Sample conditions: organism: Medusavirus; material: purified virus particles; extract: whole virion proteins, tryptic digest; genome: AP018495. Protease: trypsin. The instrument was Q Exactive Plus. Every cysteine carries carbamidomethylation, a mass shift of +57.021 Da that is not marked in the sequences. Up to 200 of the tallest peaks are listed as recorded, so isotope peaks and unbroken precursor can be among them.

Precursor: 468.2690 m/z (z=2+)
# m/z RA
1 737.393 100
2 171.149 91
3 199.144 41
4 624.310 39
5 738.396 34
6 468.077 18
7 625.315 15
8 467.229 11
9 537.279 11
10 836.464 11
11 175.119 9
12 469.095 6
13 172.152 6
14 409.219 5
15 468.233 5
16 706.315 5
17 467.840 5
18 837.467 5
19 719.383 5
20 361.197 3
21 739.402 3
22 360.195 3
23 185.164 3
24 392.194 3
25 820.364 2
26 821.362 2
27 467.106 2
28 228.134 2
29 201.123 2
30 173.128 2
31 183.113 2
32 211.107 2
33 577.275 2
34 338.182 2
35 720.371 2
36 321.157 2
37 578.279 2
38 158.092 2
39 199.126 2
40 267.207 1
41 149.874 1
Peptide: VVLSQAYR - 99%
Modifications: none
Formula: C42H70N12O12
Cleavages seen: 7 of 7
Measured neutral mass: 934.523 Da
Ion assignments:
| m/z | ion |
|---|---|
| 158.092 | y1-NH3 |
| 171.149 | a2 |
| 172.152 | a2 13C |
| 173.128 | LS-CO internal |
| 175.119 | y1 |
| 183.113 | LS-H2O internal |
| 199.144 | b2 |
| 201.123 | LS internal |
| 321.157 | y2-NH3 |
| 338.182 | y2 |
| 360.195 | y6-H2O 2+ |
| 392.194 | y3-NH3 |
| 409.219 | y3 |
| 537.279 | y4 |
| 624.310 | y5 |
| 625.315 | y5 13C |
| 719.383 | y6-H2O |
| 720.371 | y6-NH3 |
| 737.393 | y6 |
| 738.396 | y6 13C |
| 739.402 | y6 13C2 |
| 836.464 | y7 |
| 837.467 | y7 13C |